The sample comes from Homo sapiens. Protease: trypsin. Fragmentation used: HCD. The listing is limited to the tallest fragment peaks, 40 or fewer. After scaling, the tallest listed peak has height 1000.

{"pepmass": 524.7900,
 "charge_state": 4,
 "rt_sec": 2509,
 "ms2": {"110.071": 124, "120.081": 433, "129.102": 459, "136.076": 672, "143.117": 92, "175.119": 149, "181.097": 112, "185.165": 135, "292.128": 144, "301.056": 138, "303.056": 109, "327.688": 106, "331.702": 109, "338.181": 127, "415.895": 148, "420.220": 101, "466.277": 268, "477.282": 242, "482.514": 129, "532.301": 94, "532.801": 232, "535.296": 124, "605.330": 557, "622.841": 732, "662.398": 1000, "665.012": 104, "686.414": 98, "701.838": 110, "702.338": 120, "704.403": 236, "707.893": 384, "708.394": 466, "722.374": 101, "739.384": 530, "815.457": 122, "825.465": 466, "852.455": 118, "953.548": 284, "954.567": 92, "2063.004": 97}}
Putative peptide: LGHNLFGIYQKYPVKYR, firm, 99%
Mods: none
Elemental formula: C101H150N26O23
Calculated mass: 2095.1367 Da
Precursor error: -2.8 ppm
Intensity explained: 68%
Protein's organism: Homo sapiens
Neutral mass: 2095.131 Da
Order not fixed by the main ion series: L1-L5, Y9-Q10, P13-V14
Ion assignments: Imm-H 110.071; Imm-F 120.081; Imm-Y 136.076; a2+ 143.117; y1+ 175.119; int. YQ 292.128; y5++ 331.702; y2+ 338.181; int. YQK 420.220; y3+ 466.277; y7++ 477.282; y8-NH3++ 532.801; b5+ 535.296; y9++ 622.841; y5+ 662.398; y11++ 707.893; y11++ isotope 708.394; b7+ 739.384; y6+ 825.465; y7+ 953.548